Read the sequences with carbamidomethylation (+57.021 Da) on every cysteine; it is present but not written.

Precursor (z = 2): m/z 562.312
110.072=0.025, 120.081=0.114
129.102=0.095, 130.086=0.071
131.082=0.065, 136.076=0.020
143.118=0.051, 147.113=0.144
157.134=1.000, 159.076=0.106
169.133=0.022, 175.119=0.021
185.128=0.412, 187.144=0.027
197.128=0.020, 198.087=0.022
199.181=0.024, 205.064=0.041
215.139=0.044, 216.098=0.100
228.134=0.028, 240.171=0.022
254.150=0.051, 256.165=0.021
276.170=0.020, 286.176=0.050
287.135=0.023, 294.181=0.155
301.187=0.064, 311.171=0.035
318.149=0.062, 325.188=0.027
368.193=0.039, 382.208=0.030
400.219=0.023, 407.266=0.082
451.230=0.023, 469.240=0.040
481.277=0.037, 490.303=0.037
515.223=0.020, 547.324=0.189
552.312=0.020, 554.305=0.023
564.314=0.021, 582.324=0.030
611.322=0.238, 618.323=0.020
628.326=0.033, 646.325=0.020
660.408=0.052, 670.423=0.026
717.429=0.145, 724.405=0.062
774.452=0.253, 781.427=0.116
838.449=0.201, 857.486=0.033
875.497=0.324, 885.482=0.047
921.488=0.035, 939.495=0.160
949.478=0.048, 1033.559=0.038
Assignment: ALTGGIGM[+15.9949]LFK
Estimated probability: 0.99
PTMs: oxidation on M8; Share of listed intensity explained: 84%; Backbone bonds with an ion: 9 of 10; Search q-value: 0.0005
What each peak is:
110.072=0.025 "?", 120.081=0.114 "imm(F)"
129.102=0.095 "y1-18", 130.086=0.071 "y1-17"
131.082=0.065 "internal TG-28", 136.076=0.020 "?"
143.118=0.051 "?", 147.113=0.144 "y1"
157.134=1.000 "a2", 159.076=0.106 "internal TG"
169.133=0.022 "?", 175.119=0.021 "?"
185.128=0.412 "b2", 187.144=0.027 "internal LT-28"
197.128=0.020 "internal LT-18", 198.087=0.022 "internal TGG-18"
199.181=0.024 "?", 205.064=0.041 "internal GM[+15.9949]"
215.139=0.044 "internal LT", 216.098=0.100 "internal TGG"
228.134=0.028 "internal GGI", 240.171=0.022 "?"
254.150=0.051 "?", 256.165=0.021 "?"
276.170=0.020 "y2-18", 286.176=0.050 "b3"
287.135=0.023 "?", 294.181=0.155 "y2"
301.187=0.064 "?", 311.171=0.035 "?"
318.149=0.062 "internal IGM[+15.9949]", 325.188=0.027 "b4-18"
368.193=0.039 "?", 382.208=0.030 "b5-18"
400.219=0.023 "b5", 407.266=0.082 "y3"
451.230=0.023 "?", 469.240=0.040 "?"
481.277=0.037 "?", 490.303=0.037 "y4-64"
515.223=0.020 "?", 547.324=0.189 "y5-64"
552.312=0.020 "b7-18", 554.305=0.023 "y4"
564.314=0.021 "?", 582.324=0.030 "?"
611.322=0.238 "y5", 618.323=0.020 "?"
628.326=0.033 "?", 646.325=0.020 "?"
660.408=0.052 "y6-64", 670.423=0.026 "?"
717.429=0.145 "y7-64", 724.405=0.062 "y6"
774.452=0.253 "y8-64", 781.427=0.116 "y7"
838.449=0.201 "y8", 857.486=0.033 "?"
875.497=0.324 "y9-64", 885.482=0.047 "?"
921.488=0.035 "y9-18", 939.495=0.160 "y9"
949.478=0.048 "?", 1033.559=0.038 "?"

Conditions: Species in the dataset: Spodoptera frugiperda and Trichoplusia ni. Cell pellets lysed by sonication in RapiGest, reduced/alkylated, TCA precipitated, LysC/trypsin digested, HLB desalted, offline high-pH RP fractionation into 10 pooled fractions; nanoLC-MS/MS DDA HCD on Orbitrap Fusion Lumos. Sample conditions: strain: Sf21; material: cells; extract: tryptic peptides, high pH reversed-phase prefractionated; method: MaxQuant Andromeda peak list, HCD FTMS. The enzyme used for digestion was trypsin. Note that fragments of known charge are reported as if singly charged.